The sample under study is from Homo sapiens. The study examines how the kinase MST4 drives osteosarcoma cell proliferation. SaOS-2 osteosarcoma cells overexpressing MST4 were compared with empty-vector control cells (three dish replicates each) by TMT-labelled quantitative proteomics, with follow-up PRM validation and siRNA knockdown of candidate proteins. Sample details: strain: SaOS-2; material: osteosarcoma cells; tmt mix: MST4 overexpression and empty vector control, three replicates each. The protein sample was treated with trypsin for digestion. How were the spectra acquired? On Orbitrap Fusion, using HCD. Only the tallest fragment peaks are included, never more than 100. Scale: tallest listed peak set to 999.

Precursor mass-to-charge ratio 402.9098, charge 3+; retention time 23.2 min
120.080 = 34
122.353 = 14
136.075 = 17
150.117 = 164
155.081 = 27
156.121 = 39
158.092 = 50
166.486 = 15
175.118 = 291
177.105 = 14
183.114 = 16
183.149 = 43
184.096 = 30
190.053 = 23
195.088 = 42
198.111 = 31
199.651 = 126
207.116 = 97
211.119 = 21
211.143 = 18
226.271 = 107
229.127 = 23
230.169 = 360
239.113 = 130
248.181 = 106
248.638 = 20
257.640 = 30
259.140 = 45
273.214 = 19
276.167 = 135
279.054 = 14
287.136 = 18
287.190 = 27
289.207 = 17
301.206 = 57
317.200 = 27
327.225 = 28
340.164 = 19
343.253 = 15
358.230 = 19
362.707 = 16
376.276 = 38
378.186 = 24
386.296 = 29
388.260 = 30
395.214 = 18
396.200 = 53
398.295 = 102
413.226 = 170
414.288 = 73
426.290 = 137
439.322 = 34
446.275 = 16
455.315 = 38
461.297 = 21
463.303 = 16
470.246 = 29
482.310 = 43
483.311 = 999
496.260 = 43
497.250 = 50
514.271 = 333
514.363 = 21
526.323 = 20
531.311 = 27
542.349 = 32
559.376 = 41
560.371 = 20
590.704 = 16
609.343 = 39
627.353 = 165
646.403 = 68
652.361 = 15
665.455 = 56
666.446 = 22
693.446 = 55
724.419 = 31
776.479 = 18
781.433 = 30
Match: [TMT6plex]-PVGPLTHTR (confident, 99%)
Precursor mass error: -0.6 ppm | Intensity explained: 69% | Taxon: Homo sapiens | Neutral mass: 1205.708 Da
Ions assigned: b3 483.311 | intact tag 230.169 | y4 514.271 | y1 175.118 | y3 413.226 | y5 627.353 | b2 426.290 | y2 276.167 | int(TH) 239.113 | a2 398.295 | y3^2 207.116 | a5 665.455 | b5 693.446 | y3-17 396.200 | y1-17 158.092 | y4-17 497.250 | y2-17 259.140 | y4-18 496.260 | int(PL-28) 183.149 | y5-18 609.343 | a3 455.315 | y3-18^2 198.111 | y6 724.419 | y7 781.433 | y4^2 257.640 | b1 327.225 | int(GP) 155.081 | int(TH-28) 211.119 | y4-18^2 248.638 | b6-18 776.479 | y3-18 395.214 | int(PL) 211.143 | y6^2 362.707